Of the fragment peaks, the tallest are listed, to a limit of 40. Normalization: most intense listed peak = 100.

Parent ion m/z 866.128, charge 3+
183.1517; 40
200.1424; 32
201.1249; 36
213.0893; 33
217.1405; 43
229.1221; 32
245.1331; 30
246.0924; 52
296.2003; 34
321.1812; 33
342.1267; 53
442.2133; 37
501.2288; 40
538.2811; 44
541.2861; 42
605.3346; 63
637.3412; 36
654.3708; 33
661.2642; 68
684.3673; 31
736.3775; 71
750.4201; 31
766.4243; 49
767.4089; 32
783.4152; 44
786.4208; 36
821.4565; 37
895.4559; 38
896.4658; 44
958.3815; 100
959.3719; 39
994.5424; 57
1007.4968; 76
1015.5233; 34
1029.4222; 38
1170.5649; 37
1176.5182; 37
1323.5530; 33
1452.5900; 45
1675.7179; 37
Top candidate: EPILESGAVELLC(cam)GLTQSENPALR 60%; else none of these 40%
Neutral mass: 2595.362 Da
Peak assignments:
y(7) 786.4208
y(9) 1015.5233
b(9) 896.4658
b(10)-H2O 1007.4968

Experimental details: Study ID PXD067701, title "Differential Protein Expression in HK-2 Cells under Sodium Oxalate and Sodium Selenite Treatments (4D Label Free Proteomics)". The sample material stems from Homo sapiens. Conditions of this sample: strain: HK-2; material: cells; treatment: sodium oxalate. Cleavage enzyme: trypsin. Recorded with HCD fragmentation (instrument: Q Exactive).